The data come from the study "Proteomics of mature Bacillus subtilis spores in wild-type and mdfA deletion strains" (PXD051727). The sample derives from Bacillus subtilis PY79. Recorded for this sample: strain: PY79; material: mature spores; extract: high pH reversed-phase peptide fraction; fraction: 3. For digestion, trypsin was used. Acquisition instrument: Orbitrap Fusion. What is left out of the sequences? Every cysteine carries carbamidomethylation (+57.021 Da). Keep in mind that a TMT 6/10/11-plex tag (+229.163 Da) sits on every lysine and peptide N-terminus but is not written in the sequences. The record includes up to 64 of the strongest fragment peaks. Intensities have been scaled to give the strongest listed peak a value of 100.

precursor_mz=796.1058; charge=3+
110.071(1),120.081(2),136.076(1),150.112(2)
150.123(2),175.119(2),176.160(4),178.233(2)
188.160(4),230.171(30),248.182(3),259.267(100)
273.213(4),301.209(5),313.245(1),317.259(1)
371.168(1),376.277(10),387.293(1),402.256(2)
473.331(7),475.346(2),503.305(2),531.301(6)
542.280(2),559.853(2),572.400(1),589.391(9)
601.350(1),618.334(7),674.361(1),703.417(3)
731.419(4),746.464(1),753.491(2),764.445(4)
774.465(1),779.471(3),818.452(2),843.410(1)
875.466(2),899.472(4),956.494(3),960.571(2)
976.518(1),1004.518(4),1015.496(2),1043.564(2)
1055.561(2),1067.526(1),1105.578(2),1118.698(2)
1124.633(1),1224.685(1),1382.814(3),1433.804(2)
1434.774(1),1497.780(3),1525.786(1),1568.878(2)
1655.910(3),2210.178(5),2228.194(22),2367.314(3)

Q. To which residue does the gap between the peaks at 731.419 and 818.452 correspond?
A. Observed difference: 87.033. Matching residue: serine (S). Residue mass: 87.032.

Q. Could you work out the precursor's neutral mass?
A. 2385.296 Da, found by subtracting 1.00728 from the m/z and multiplying the difference by 3.

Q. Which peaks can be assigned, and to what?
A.
  376.277 y1 +K
  475.346 y2 +V
  589.391 y3 +N
  1118.698 y6 +GKD
  559.853 y6^2
  1382.814 y8 +TY
  1568.878 y10 +GE
  1655.910 y11 +S
  1043.564 y15^2
  301.209 b1 +A
  402.256 b2 +T
  531.301 b3 +E
  618.334 b4 +S
  731.419 b5 +I
  818.452 b6 +S
  875.466 b7 +G
  1004.518 b8 +E
  899.472 b13^2
  956.494 b14^2 +N
  273.213 a1
  503.305 a3
  976.518 a8
  136.076 Imm-Y
  230.171 whole tag

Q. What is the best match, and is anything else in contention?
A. ATESISGETYGKDNVK 0.99

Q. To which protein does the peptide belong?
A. Alanine--tRNA ligase (alaS, O34526), residues 256 to 271.

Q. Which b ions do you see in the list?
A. b1, b2, b3, b4, b5, b6, b7, b8, b13 and b14.